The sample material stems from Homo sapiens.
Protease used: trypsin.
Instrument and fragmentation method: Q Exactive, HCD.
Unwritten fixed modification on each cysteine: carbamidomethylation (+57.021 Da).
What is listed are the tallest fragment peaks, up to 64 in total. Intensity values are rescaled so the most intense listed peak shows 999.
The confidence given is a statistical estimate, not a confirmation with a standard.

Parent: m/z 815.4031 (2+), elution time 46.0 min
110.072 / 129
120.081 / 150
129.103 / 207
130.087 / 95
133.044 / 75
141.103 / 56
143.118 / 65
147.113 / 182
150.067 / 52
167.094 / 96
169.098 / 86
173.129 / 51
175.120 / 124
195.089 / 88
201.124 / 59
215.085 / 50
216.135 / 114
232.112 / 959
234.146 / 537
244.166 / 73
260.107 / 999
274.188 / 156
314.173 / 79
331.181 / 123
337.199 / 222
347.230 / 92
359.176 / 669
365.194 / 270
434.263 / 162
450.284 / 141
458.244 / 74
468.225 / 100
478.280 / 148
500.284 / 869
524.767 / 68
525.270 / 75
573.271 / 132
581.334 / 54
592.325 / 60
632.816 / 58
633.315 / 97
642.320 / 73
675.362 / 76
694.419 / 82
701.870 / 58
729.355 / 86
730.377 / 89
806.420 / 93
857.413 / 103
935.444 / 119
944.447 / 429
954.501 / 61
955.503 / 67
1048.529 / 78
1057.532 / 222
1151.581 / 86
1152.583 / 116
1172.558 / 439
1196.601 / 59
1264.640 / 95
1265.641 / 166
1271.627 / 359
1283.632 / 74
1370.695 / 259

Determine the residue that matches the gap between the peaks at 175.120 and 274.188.
The observed gap, 99.068, agrees with the residue mass of valine (V), 99.068.

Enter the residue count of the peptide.
Peptide length = 14 residues.

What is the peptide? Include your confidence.
CVVVDISQNDPEVR
Assignment confidence: confident

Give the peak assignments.
b2 260.107; a2 232.112; y4 500.284; b3 359.176; y10 1172.558; y8 944.447; y11 1271.627; y12 1370.695; y9 1057.532; y2 274.188; b5 573.271; y1 175.120; a3 331.181; y7 857.413; y6 729.355; int VVD 314.173; a1 133.044; b4 458.244; int IS 201.124; int IS-CO 173.129

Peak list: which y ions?
y1, y2, y4, y6, y7, y8, y9, y10, y11 and y12.

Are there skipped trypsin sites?
No missed cleavages.